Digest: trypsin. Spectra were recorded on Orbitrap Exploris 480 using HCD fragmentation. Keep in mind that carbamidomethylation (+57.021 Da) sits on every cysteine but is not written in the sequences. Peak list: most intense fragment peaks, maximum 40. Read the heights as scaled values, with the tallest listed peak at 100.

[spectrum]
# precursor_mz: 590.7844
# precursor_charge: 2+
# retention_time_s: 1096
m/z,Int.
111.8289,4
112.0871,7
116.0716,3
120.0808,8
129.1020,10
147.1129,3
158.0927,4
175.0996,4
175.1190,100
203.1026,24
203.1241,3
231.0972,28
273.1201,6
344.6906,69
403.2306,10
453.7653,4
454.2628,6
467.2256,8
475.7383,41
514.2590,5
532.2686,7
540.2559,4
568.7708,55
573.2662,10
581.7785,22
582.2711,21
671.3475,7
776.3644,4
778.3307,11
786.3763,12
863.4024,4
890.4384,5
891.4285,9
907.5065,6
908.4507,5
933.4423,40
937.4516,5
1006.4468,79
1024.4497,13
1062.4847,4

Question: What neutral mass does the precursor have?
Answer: Computed: 1179.554 Da. Method: (m/z − 1.00728) × 2.

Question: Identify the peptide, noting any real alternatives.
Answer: TEFDRELDR (very high, 99%)

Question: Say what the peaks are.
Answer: y(1) = 175.12 | y(3) = 403.23 | y(4) = 532.27 | y(5)++ = 344.69 | y(7)++ = 475.74 | y(8)++ = 540.26 | b(2) = 231.10 | b(6) = 778.33 | b(7) = 891.43 | b(8) = 1006.45 | y(1)-NH3 = 158.09 | y(2)-NH3 = 273.12 | y(4)-H2O = 514.26 | y(5)-NH3 = 671.35 | y(6)-NH3 = 786.38 | y(7)-NH3 = 933.44 | y(7)-NH3++ = 467.23 | y(8)-NH3 = 1062.48 | a(2) = 203.10 | precursor-H2O++ = 581.78 | precursor-NH3++ = 582.27 | imm R-NH3 = 112.09 | imm F = 120.08

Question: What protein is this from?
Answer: Hexokinase-1 (Hk1, P17710), residues 331 to 339.

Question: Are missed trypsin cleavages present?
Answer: 1 skipped, after R5.